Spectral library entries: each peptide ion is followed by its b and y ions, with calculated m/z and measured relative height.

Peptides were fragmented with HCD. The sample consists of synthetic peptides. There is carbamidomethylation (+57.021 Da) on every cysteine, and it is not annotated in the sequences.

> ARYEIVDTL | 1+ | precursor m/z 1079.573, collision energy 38
228.146|23.47% [b2],233.150|4.08% [y2],391.209|5.10% [b3],520.251|47.95% [b4],633.336|13.27% [b5],732.404|12.24% [b6],
847.431|100.00% [b7],948.479|4.08% [b8]

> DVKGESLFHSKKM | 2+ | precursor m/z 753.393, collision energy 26
150.058|1.61% [y1],215.103|3.23% [b2],278.153|32.25% [y2],343.198|3.23% [b3],400.219|3.23% [b4],406.248|9.68% [y3],
493.280|16.13% [y4],529.262|12.90% [b5],582.298|4.84% [y10++],614.820|20.97% [b11++],616.294|4.84% [b6],630.339|17.74% [y5],
646.345|85.50% [y11++],678.867|100.00% [b12++],695.879|74.17% [y12++],729.378|16.13% [b7],777.408|12.90% [y6],876.446|4.84% [b8],
890.492|3.23% [y7],977.524|14.51% [y8],1013.505|12.90% [b9],1100.537|6.45% [b10],1106.566|4.84% [y9],1163.588|43.55% [y10],
1228.632|14.51% [b11],1291.683|6.45% [y11]

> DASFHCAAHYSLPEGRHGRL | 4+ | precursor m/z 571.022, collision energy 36
132.102|8.23% [y1],187.071|31.76% [b2],274.103|12.94% [b3],345.224|4.71% [y3],348.207|56.49% [y6++],461.254|39.99% [y8++],
474.585|24.71% [y12+++],482.283|15.30% [y4],499.201|11.77% [b9++],517.796|14.12% [y9++],558.231|9.41% [b5],561.312|82.37% [y10++],
575.286|22.35% [y15+++],620.973|65.87% [y16+++],624.249|3.53% [b11++],642.844|100.00% [y11++],669.995|10.59% [y17+++],695.406|3.53% [y6],
699.006|22.35% [y18+++],711.373|28.25% [y12++],718.261|5.88% [b6],746.892|21.18% [y13++],782.411|30.59% [y14++],789.298|8.23% [b7],
860.336|24.71% [b8],862.426|55.27% [y15++],921.501|5.88% [y8],930.955|5.88% [y16++],997.394|3.53% [b9]

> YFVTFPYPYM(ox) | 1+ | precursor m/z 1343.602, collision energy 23
426.169|24.00% [y3],511.255|1.00% [b4],658.324|7.00% [b5],686.285|100.00% [y5],755.376|3.00% [b6],833.354|17.00% [y6],
918.440|15.00% [b7],934.401|11.00% [y7],1033.470|3.00% [y8],1178.556|5.00% [b9]

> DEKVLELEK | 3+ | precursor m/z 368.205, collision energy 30
147.113|100.00% [y1],245.077|11.00% [b2],276.155|38.99% [y2],373.172|18.99% [b3],389.239|54.00% [y3],472.240|64.01% [b4],
518.282|37.99% [y4],585.324|13.00% [b5],631.366|27.00% [y5],730.435|7.00% [y6]

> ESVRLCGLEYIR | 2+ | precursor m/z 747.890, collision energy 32
175.119|100.00% [y1],217.082|10.00% [b2],288.203|9.00% [y2],316.150|6.00% [b3],451.266|40.99% [y3],458.239|3.00% [b8++],
472.251|15.00% [b4],522.761|9.00% [b9++],580.309|8.00% [y4],585.336|5.00% [b5],590.319|7.00% [y9++],604.292|4.00% [b10++],
639.853|9.00% [y10++],683.369|77.00% [y11++],693.393|7.00% [y5],745.366|3.00% [b6],750.414|31.01% [y6],802.388|5.00% [b7],
910.445|43.99% [y7],915.472|13.00% [b8],1023.529|45.00% [y8],1044.514|62.99% [b9],1207.578|25.00% [b10],1320.662|21.00% [b11]

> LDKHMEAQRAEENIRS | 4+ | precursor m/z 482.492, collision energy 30
106.050|1.05% [y1],229.118|6.32% [b2],247.640|3.16% [b4++],262.151|2.11% [y2],313.160|1.05% [b5++],357.213|1.05% [b3],
375.235|2.11% [y3],377.681|4.21% [b6++],437.215|1.05% [b11+++],477.229|2.11% [b8++],478.565|2.11% [y12+++],480.230|2.11% [b12+++],
487.754|2.11% [y8++],489.278|4.21% [y4],494.272|5.26% [b4],518.244|4.21% [b13+++],524.251|55.81% [y13+++],551.784|6.32% [y9++],
566.950|26.32% [y14+++],587.302|36.84% [y10++],605.292|100.00% [y15+++],618.321|4.21% [y5],625.313|1.05% [b5],651.823|33.69% [y11++],
717.344|33.69% [y12++],747.363|1.05% [y6],776.862|2.11% [b13++],785.873|20.00% [y13++],818.400|2.11% [y7]

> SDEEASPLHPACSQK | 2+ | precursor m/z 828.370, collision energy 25
147.113|8.00% [y1],203.066|8.00% [b2],275.171|2.00% [y2],332.109|11.00% [b3],362.203|8.00% [y3],414.195|1.00% [y7++],
461.151|15.00% [b4],519.263|12.00% [y9++],522.234|7.00% [y4],532.189|14.00% [b5],562.779|21.00% [y10++],593.271|6.00% [y5],
598.298|11.00% [y11++],619.221|18.01% [b6],662.819|13.00% [y12++],690.324|100.00% [y6],716.273|3.00% [b7],727.341|32.01% [y13++],
755.317|1.00% [b14++],784.854|2.00% [y14++],827.383|27.00% [y7],829.357|10.00% [b8],940.467|6.00% [y8],966.416|52.00% [b9],
1037.520|87.99% [y9],1124.552|38.99% [y10],1134.506|5.00% [b11],1195.589|16.00% [y11],1294.537|4.00% [b12],1324.631|3.00% [y12],
1381.569|2.00% [b13],1509.627|7.00% [b14]

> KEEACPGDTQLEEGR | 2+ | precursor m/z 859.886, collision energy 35
175.119|5.00% [y1],232.140|16.00% [y2],258.145|7.00% [b2],361.183|12.00% [y3],387.187|8.00% [b3],458.225|10.00% [b4],
490.226|8.00% [y4],551.262|5.00% [y10++],603.310|6.00% [y5],618.255|15.00% [b5],631.278|3.00% [y11++],715.308|1.00% [b6],
731.368|4.00% [y6],832.416|34.01% [y7],887.356|4.00% [b8],947.443|5.00% [y8],1004.464|10.00% [y9],1101.517|100.00% [y10],
1261.548|18.01% [y11],1332.585|11.00% [y12],1461.627|5.00% [y13],1590.670|2.00% [y14]